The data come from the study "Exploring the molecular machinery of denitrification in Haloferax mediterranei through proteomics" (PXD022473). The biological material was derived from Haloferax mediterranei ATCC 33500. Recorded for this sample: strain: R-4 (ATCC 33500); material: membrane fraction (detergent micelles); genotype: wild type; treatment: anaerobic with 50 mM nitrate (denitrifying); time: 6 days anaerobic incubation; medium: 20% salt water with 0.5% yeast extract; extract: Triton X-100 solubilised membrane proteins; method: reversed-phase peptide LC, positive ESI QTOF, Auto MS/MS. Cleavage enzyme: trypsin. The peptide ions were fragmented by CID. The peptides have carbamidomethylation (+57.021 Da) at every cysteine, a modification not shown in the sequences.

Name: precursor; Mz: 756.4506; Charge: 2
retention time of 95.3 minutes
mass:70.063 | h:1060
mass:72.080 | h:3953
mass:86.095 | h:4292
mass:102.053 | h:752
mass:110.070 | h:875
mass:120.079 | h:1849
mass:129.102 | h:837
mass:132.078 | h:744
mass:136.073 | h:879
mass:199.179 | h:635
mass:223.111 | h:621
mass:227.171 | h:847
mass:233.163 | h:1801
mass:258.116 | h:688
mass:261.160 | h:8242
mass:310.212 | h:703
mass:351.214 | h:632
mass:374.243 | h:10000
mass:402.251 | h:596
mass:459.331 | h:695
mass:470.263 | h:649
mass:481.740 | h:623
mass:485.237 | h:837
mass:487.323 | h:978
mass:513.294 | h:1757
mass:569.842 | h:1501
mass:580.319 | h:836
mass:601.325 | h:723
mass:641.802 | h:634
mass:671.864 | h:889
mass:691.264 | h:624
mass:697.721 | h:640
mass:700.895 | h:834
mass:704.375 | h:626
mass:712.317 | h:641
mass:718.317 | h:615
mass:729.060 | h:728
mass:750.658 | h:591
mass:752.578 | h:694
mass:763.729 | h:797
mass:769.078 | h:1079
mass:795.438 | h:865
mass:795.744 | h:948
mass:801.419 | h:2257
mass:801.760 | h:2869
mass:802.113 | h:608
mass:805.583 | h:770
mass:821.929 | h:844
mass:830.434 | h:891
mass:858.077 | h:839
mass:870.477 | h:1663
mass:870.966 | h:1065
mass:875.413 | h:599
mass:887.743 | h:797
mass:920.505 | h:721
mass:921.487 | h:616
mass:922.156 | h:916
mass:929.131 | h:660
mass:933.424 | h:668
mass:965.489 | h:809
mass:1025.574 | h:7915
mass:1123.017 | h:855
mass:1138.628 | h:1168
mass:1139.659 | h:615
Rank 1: IFILPVENAIQVR
Confidence: 90%
Runners-up: nothing close
Bonds covered: 4 of 12
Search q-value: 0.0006
Protein match: Nitrogen regulatory protein GlnK2 (glnK2, B8ZYW1)
Protein's organism: Haloferax mediterranei
Neutral mass: 1510.887 Da
Identified fragments: 70.06 is imm(P), 72.08 is imm(V), 86.10 is imm(L/I), 120.08 is imm(F), 233.16 is a2, 261.16 is b2, 310.21 is int(LPV), 374.24 is b3, 402.25 is y3, 459.33 is a4, 487.32 is b4, 513.29 is y9^2, 569.84 is y10^2, 1025.57 is y9